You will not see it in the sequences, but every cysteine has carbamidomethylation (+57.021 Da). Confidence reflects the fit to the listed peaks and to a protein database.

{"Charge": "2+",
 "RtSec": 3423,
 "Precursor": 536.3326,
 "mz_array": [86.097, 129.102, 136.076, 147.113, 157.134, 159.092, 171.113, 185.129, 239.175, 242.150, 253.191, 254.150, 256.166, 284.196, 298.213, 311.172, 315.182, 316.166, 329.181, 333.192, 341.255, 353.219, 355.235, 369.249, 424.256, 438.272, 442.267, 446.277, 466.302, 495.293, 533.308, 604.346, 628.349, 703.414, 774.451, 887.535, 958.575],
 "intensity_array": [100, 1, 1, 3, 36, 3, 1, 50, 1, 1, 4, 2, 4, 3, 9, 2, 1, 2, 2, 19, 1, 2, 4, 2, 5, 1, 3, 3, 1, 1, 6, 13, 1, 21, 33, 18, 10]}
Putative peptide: IAIAVASIWK (prob. 99%)
Calculated mass: 1070.6488 Da | Mass error: +1.7 ppm | Explained intensity: 94% | Cleavages seen: 9 of 9 | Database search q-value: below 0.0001 | Order not shown by the fragments: none
Annotation:
147.113 y1 +K
333.192 y2 +W
446.277 y3 +I
533.308 y4 +S
604.346 y5 +A
703.414 y6 +V
774.451 y7 +A
887.535 y8 +I
958.575 y9 +A
185.129 b2 +IA
298.213 b3 +I
369.249 b4 +A
129.102 y1-H2O
315.182 y2-H2O
316.166 y2-NH3
157.134 a2
341.255 a4
171.113 int(AV)
242.150 int(AVA)
256.166 int(AIA)
284.196 int(IAV)
329.181 int(AVAS)
355.235 int(AIAV)
86.097 imm(L/I)
159.092 imm(W)

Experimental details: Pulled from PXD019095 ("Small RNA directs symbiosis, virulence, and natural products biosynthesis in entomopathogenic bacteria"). Sample from Photorhabdus laumondii. The proteins underwent trypsin digestion. Spectra were acquired on Q Exactive.